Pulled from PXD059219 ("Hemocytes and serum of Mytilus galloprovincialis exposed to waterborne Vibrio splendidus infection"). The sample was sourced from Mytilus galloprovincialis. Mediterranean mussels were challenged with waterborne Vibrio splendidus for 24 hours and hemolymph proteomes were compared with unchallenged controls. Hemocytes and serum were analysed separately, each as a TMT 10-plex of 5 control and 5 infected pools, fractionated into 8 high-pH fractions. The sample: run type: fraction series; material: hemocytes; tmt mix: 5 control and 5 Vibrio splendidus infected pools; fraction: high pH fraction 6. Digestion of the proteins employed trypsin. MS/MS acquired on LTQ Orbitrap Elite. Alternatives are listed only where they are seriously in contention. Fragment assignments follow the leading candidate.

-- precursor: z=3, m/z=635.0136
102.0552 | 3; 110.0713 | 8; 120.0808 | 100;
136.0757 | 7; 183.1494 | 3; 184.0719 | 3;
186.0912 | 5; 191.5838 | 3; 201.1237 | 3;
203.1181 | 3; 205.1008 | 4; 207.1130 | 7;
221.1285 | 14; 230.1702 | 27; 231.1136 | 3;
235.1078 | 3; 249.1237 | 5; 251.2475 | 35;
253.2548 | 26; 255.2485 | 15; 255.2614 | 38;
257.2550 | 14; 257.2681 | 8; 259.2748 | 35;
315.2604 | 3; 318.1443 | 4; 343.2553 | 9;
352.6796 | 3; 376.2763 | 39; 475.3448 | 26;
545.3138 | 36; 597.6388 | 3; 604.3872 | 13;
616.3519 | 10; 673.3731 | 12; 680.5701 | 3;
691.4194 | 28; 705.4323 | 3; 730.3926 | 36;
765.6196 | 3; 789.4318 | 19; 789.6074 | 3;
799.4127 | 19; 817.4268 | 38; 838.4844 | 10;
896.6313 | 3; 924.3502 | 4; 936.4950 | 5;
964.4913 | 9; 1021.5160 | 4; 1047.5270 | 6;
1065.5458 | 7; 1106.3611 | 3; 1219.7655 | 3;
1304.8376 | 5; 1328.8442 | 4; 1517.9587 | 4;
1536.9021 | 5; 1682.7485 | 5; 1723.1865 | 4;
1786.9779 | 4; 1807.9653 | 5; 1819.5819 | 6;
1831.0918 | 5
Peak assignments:
102.0552  Imm-E
120.0808  Imm-F
207.1130  internal SF-CO
221.1285  internal FT-CO
230.1702  whole tag
231.1136  internal FT-H2O
235.1078  internal SF
249.1237  internal FT
315.2604  a1
343.2553  b1
376.2763  y1
475.3448  y2
545.3138  b3
604.3872  y3
616.3519  b4
673.3731  b5
691.4194  y4
730.3926  b6
789.4318  a7
799.4127  b7-H2O
817.4268  b7
838.4844  y5
936.4950  a8
964.4913  b8
1047.5270  b9-H2O
1065.5458  b9
Proposed sequence: [TMT6plex]-LSDAGGSFTFSEVK[TMT6plex] (99%)
Modified residues: a TMT 6/10/11-plex tag on the N-terminus and a TMT 6/10/11-plex tag on K14 | Calculated mass: 1902.0140 Da | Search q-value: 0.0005 | Organism: Mytilus galloprovincialis | Observed mass: 1902.019 Da | Order taken from the database: S2-D3